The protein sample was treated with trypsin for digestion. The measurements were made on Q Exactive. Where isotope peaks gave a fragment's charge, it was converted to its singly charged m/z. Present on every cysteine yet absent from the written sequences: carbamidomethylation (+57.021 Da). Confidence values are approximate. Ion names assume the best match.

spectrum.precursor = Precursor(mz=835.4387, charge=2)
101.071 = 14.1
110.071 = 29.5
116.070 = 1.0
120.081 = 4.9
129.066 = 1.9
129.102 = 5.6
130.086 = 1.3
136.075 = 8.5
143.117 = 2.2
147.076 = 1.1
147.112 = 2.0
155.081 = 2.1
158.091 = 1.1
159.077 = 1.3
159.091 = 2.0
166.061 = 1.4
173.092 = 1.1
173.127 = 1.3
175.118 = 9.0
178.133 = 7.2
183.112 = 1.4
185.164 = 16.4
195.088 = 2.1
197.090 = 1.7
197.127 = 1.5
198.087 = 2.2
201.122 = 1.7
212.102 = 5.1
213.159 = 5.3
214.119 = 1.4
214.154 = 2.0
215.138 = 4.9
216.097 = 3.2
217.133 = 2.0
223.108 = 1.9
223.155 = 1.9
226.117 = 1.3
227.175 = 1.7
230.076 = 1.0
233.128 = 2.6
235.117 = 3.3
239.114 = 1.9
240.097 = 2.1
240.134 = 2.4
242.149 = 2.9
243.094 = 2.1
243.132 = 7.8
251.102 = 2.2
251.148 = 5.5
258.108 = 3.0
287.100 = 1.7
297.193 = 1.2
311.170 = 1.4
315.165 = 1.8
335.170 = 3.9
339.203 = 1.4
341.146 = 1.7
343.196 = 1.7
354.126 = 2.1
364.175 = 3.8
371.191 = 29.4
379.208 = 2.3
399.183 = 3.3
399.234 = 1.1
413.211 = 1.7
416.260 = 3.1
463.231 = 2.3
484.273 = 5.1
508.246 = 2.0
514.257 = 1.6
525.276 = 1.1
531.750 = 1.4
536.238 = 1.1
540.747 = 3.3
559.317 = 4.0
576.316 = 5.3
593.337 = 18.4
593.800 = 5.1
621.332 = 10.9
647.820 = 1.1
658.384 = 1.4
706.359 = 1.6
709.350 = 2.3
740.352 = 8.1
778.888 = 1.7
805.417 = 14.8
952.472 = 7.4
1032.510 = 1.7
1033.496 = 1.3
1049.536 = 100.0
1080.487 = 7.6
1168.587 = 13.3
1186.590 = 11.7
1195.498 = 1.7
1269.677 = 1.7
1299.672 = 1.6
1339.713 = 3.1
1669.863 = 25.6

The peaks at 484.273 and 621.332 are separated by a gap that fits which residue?
Delta = 137.059; match: histidine (H) (residue mass 137.059).

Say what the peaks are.
175.118 y(1) | 416.260 y(3) | 805.417 y(6) | 952.472 y(7) | 1049.536 y(8) | 525.276 y(8)++ | 1186.590 y(9) | 593.800 y(9)++ | 1299.672 y(10) | 778.888 y(12)++ | 243.132 b(2) | 371.191 b(3) | 484.273 b(4) | 621.332 b(5) | 158.091 y(1)-NH3 | 399.234 y(3)-NH3 | 1032.510 y(8)-NH3 | 1168.587 y(9)-H2O | 215.138 a(2) | 343.196 a(3) | 593.337 a(5) | 1669.863 prec | 214.154 internal QL-CO | 223.155 internal LH-CO | 235.117 internal HP | 240.097 internal EQ-H2O | 242.149 internal QL | 251.148 internal LH | 258.108 internal EQ | 379.208 internal QLH | 508.246 internal EQLH | 101.071 Imm-Q | 110.071 Imm-H | 120.081 Imm-F | 136.075 Imm-Y

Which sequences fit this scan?
IEQLHPFPYEQLR - secure, 99%

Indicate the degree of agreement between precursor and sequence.
theoretical_mz=835.4385; error=+0.3 ppm.